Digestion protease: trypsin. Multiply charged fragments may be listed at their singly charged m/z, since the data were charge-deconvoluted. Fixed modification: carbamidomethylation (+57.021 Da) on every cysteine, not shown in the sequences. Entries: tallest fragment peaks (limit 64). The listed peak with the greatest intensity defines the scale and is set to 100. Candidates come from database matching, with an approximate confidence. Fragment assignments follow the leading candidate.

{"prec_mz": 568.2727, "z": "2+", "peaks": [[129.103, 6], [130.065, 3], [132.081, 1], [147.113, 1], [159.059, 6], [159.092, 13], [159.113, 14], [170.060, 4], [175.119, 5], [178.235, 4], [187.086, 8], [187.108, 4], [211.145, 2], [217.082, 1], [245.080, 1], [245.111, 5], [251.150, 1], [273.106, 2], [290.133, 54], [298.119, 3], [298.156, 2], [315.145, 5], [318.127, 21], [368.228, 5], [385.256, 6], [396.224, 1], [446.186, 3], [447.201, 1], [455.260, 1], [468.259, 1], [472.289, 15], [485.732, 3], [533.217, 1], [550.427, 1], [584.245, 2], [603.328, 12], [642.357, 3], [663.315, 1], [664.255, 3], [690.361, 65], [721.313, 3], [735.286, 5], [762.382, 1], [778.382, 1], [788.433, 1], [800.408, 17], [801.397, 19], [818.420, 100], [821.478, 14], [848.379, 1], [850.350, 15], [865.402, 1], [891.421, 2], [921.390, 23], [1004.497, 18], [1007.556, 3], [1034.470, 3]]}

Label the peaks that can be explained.
- 175.119: y_1
- 385.256: y_3
- 472.289: y_4
- 603.328: y_5
- 690.361: y_6
- 818.420: y_7
- 1004.497: y_8
- 318.127: b_2
- 446.186: b_3
- 533.217: b_4
- 664.255: b_5
- 368.228: y_3-NH3
- 455.260: y_4-NH3
- 800.408: y_7-H2O
- 801.397: y_7-NH3
- 290.133: a_2
- 211.145: PL internal
- 315.145: WQ internal
- 159.092: immonium W

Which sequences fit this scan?
MWQSMSPLR
Confidence in the match: secure

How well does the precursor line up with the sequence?
Calculated m/z 568.2730 implies an error of -0.5 ppm.

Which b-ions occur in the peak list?
b2, b3, b4 and b5.

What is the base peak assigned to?
Peak m/z 818.420 -> y_7: the last 7 residues (QSMSPLR), charge 1+.